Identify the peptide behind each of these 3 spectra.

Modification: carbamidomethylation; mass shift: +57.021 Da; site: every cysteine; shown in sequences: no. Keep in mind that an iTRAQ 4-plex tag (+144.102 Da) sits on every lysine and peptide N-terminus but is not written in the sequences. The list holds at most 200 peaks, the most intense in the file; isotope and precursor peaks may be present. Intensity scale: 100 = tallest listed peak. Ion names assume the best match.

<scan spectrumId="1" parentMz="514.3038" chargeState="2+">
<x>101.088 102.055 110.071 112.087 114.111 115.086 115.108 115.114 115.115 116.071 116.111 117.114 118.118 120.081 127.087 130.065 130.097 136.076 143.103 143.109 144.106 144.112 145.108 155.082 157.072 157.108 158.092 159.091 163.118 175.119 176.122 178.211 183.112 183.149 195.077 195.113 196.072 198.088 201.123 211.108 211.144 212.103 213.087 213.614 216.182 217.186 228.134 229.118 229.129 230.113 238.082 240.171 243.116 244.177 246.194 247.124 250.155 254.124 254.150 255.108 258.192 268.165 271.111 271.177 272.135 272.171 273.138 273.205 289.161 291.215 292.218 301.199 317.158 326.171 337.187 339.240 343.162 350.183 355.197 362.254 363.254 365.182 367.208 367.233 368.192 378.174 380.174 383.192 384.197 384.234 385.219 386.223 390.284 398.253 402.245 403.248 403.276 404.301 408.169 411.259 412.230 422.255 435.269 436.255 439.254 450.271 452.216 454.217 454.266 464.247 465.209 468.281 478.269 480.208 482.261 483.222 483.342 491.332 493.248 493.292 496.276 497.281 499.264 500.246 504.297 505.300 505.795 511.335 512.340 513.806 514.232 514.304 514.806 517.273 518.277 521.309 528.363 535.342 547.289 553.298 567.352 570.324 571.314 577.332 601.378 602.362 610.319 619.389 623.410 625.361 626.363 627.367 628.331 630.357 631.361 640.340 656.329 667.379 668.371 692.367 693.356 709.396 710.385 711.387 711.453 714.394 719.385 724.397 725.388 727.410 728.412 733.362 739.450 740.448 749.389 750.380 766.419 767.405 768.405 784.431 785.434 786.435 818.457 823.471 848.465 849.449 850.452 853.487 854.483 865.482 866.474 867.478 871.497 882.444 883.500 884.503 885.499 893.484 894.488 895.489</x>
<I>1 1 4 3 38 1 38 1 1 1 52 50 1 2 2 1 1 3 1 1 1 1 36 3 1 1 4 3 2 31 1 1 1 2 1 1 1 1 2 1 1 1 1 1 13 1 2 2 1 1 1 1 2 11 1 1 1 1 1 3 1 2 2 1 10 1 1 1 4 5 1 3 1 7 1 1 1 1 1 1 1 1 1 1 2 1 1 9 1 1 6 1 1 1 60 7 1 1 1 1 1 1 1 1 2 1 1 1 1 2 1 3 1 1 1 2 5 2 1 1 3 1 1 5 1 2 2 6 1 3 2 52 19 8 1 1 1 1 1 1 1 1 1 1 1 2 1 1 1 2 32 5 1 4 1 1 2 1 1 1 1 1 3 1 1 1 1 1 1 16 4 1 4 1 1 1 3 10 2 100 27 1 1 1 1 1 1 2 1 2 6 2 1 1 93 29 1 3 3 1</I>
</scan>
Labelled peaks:
175.119  y1 +R
289.161  y2 +N
402.245  y3 +L
517.273  y4 +D
630.357  y5 +L
727.410  y6 +P
784.431  y7 +G
244.177  b1 +V
301.199  b2 +G
398.253  b3 +P
511.335  b4 +L
626.363  b5 +D
739.450  b6 +L
853.487  b7 +N
157.108  y1-H2O
158.092  y1-NH3
272.135  y2-NH3
384.234  y3-H2O
385.219  y3-NH3
499.264  y4-H2O
500.246  y4-NH3
709.396  y6-H2O
710.385  y6-NH3
766.419  y7-H2O
767.405  y7-NH3
216.182  a1
273.205  a2
483.342  a4
711.453  a6
505.300  p-H2O(2+)
505.795  p-NH3(2+)
514.304  p(2+)
127.087  int GP-CO
155.082  int GP
183.149  int PL-CO
201.123  int LD-CO
211.144  int PL
228.134  int LN
229.118  int LD
268.165  int GPL
326.171  int PLD
343.162  int DLN
383.192  int GPLD
439.254  int PLDL
553.298  int PLDLN
112.087  immonium R-NH3
145.108  tag ion
114.111  tag reporter
115.108  tag reporter
115.114  tag reporter
115.115  tag reporter
116.111  tag reporter
117.114  tag reporter
118.118  tag reporter+i
176.122  y1+i
217.186  a1+i
273.138  y2-NH3+i
384.197  int GPLD+i
386.223  y3-NH3+i
403.248  y3+i
512.340  b4+i
514.806  p(2+)+i
518.277  y4+i
627.367  b5+i
631.361  y5+i
711.387  y6-NH3+i
728.412  y6+i
740.448  b6+i
768.405  y7-NH3+i
785.434  y7+i
786.435  y7+2i
854.483  b7+i
Assignment: VGPLDLNR
Conf.: high, 99%
Formula: C42[13C]3H78N13[15N]O13
Error: -1.3 ppm
From protein: Epididymis-specific alpha-mannosidase (Man2b2, O54782)

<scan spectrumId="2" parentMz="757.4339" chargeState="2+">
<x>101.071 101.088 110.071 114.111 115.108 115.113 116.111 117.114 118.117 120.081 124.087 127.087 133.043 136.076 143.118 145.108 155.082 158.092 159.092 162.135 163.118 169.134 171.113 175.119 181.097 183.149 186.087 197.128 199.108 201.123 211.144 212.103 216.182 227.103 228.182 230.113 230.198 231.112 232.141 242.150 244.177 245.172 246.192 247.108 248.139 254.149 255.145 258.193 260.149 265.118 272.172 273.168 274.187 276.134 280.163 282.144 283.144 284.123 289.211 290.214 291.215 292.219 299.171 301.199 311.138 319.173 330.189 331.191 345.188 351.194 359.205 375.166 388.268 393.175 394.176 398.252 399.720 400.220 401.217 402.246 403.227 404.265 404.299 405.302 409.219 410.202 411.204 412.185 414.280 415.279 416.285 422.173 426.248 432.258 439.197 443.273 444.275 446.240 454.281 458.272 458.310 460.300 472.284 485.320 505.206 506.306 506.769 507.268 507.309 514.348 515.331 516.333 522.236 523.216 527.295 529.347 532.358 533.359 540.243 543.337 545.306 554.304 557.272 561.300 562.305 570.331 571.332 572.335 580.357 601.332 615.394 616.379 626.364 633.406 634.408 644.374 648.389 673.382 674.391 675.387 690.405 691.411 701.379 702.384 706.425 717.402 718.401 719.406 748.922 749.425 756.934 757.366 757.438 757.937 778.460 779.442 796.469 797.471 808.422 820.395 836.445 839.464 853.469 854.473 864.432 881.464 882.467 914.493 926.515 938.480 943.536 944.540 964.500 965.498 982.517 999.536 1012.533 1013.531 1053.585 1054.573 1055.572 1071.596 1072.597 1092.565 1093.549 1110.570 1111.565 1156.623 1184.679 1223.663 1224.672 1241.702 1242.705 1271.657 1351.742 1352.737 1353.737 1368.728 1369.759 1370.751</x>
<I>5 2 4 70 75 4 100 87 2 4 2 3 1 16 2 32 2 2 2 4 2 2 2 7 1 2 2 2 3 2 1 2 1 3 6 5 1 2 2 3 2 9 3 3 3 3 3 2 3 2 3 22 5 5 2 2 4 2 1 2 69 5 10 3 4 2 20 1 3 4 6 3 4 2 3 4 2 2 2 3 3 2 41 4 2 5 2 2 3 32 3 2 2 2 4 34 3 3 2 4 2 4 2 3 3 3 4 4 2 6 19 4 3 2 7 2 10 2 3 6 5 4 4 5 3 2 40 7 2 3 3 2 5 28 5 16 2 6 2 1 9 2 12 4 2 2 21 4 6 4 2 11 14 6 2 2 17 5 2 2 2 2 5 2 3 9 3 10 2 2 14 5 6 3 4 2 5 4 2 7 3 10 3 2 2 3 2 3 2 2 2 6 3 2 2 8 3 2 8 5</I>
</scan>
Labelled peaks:
291.215  y1 +K
404.299  y2 +L
532.358  y3 +Q
633.406  y4 +T
796.469  y5 +Y
943.536  y6 +F
1071.596  y7 +Q
1184.679  y8 +I
1241.702  y9 +G
273.168  b1 +Q
330.189  b2 +G
443.273  b3 +I
571.332  b4 +Q
718.401  b5 +F
881.464  b6 +Y
982.517  b7 +T
1110.570  b8 +Q
1223.663  b9 +L
274.187  y1-NH3
514.348  y3-H2O
515.331  y3-NH3
615.394  y4-H2O
616.379  y4-NH3
778.460  y5-H2O
779.442  y5-NH3
926.515  y6-NH3
1053.585  y7-H2O
1054.573  y7-NH3
527.295  y7-H2O(2+)
1224.672  y9-NH3
426.248  b3-NH3
554.304  b4-NH3
701.379  b5-NH3
864.432  b6-NH3
964.500  b7-H2O
1092.565  b8-H2O
1093.549  b8-NH3
245.172  a1
415.279  a3
543.337  a4
690.405  a5
853.469  a6
748.922  p-NH3(2+)
757.438  p(2+)
143.118  int GI-CO
171.113  int GI
212.103  int TQ-H2O
230.113  int TQ
242.150  int IQ
247.108  int YT-H2O
248.139  int QF-CO
265.118  int YT
276.134  int QF
283.144  int FY-CO
299.171  int GIQ
311.138  int FY
375.166  int YTQ-H2O
393.175  int YTQ
394.176  int FYT-H2O
412.185  int FYT
439.197  int QFY
446.240  int GIQF
540.243  int QFYT
101.071  immonium Q
120.081  immonium F
136.076  immonium Y
145.108  tag ion
114.111  tag reporter
115.108  tag reporter
115.113  tag reporter
116.111  tag reporter
117.114  tag reporter
118.117  tag reporter+i
292.219  y1+i
331.191  b2+i
405.302  y2+i
416.285  a3+i
444.275  b3+i
516.333  y3-NH3+i
533.359  y3+i
572.335  b4+i
634.408  y4+i
691.411  a5+i
702.384  b5-NH3+i
719.406  b5+i
749.425  p-NH3(2+)+i
757.937  p(2+)+i
797.471  y5+i
854.473  a6+i
882.467  b6+i
944.540  y6+i
965.498  b7-H2O+i
1055.572  y7-NH3+i
1072.597  y7+i
1111.565  b8+i
1242.705  y9+i
Assignment: QGIQFYTQLK
Conf.: high, 99%
Formula: C65[13C]6H112N16[15N]2O18
Error: -0.8 ppm
From protein: Methylmalonate-semialdehyde/malonate-semialdehyde dehydrogenase [acylating], mitochondrial (Aldh6a1, Q9EQ20)

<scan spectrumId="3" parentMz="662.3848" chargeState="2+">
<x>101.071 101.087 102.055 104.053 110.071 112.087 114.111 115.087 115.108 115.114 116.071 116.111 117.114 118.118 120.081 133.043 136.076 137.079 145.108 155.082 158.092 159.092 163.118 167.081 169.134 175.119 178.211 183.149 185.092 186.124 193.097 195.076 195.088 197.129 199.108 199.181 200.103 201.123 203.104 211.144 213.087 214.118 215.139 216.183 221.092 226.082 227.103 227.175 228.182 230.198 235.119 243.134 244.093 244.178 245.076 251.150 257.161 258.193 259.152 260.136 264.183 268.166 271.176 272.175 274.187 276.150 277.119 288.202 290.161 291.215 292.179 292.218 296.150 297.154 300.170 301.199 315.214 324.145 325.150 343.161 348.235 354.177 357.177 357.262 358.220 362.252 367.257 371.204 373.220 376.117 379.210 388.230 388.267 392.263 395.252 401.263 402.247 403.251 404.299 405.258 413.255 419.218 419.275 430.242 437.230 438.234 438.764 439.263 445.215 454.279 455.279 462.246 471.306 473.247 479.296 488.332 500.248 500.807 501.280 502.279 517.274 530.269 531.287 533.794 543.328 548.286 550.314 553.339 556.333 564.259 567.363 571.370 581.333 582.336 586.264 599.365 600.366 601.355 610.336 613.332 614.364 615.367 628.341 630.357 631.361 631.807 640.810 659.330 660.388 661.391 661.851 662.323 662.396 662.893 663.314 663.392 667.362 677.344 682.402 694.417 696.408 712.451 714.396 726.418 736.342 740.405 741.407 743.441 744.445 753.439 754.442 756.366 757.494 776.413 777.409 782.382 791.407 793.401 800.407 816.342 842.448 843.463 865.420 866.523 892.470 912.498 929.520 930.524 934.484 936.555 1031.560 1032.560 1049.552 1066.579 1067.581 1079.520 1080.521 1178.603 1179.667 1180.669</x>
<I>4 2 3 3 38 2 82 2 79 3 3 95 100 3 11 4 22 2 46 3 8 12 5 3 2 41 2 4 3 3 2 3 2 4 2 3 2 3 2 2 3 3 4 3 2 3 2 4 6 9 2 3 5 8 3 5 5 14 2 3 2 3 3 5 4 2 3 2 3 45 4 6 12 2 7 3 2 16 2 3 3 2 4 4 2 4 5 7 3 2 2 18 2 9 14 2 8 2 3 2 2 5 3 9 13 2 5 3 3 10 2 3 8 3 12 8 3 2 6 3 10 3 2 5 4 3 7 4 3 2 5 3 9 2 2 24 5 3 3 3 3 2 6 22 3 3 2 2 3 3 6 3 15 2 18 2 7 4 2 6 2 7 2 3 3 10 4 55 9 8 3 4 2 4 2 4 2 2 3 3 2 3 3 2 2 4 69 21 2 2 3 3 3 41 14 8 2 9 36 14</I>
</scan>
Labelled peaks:
175.119  y1 +R
274.187  y2 +V
388.230  y3 +N
517.274  y4 +E
630.357  y5 +I
743.441  y6 +L
929.520  y7 +W
1066.579  y8 +H
533.794  y8(2+)
258.193  b1 +L
395.252  b2 +H
581.333  b3 +W
694.417  b4 +L
158.092  y1-NH3
257.161  y2-NH3
371.204  y3-NH3
500.248  y4-NH3
613.332  y5-NH3
726.418  y6-NH3
912.498  y7-NH3
1049.552  y8-NH3
230.198  a1
367.257  a2
553.339  a3
186.124  int NV-CO
199.181  int LI-CO
214.118  int NV
215.139  int IE-CO
226.082  int EN-H2O
227.175  int LI
243.134  int IE
244.093  int EN
272.175  int WL-CO
296.150  int HW-CO
300.170  int WL
324.145  int HW
325.150  int ENV-H2O
343.161  int ENV
357.177  int IEN
413.255  int WLI
437.230  int HWL
550.314  int HWLI
102.055  immonium E
110.071  immonium H
112.087  immonium R-NH3
159.092  immonium W
145.108  tag ion
114.111  tag reporter
115.108  tag reporter
115.114  tag reporter
116.111  tag reporter
117.114  tag reporter
118.118  tag reporter+i
297.154  int HW-CO+i
438.234  int HWL+i
582.336  b3+i
631.361  y5+i
744.445  y6+i
930.524  y7+i
1067.581  y8+i
Assignment: LHWLIENVR
Conf.: high, 99%
Formula: C59[13C]3H98N17[15N]O14
Error: -2.3 ppm
From protein: glycerol kinase (Gykl1, Q8C635)

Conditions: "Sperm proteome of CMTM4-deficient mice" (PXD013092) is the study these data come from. The sample was sourced from Mus musculus. Sample conditions: material: sperm; itraq mix: Cmtm4 knockout and wild type. The sample was digested using trypsin. Instrument: Q Exactive.